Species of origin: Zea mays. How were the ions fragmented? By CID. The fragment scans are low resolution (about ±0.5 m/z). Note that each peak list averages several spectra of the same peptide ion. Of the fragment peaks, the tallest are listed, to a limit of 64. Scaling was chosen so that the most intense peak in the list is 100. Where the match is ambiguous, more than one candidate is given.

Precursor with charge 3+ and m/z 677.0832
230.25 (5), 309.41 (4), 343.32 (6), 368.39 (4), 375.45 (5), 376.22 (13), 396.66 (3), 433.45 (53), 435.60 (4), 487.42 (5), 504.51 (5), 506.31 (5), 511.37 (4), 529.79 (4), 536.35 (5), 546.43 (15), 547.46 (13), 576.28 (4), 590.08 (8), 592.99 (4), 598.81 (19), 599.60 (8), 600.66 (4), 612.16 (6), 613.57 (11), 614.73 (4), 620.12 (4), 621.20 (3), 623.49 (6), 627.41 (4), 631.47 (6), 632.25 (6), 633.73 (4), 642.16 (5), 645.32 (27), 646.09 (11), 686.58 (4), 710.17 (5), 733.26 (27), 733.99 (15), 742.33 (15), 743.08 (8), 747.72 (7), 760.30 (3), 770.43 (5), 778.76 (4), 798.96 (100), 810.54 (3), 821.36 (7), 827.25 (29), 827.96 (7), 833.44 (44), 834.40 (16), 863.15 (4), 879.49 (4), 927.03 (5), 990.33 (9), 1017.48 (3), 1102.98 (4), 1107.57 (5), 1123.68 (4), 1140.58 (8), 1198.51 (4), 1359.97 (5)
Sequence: [TMT6plex]-LYEVVPPILTELGK[TMT6plex] 0.99
Modified residues: a TMT 6/10/11-plex tag on the N-terminus and a TMT 6/10/11-plex tag on K14 | Matched intensity: 55% | Bonds covered: 8 of 13 | Order not fixed by the main ion series: E3-V5, P6-I8, T10-E11
Peak labels:
b1: 343.32
y1: 376.22
y2: 433.45
b2: 506.31
y3: 546.43
y9-H2O^2+: 590.08
y9^2+: 598.81
b9^2+: 627.41
b11-H2O^2+: 733.26
b11^2+: 742.33
b12^2+: 798.96
b13^2+: 827.25
b5: 833.44
b5 isotope: 834.40
b8: 1140.58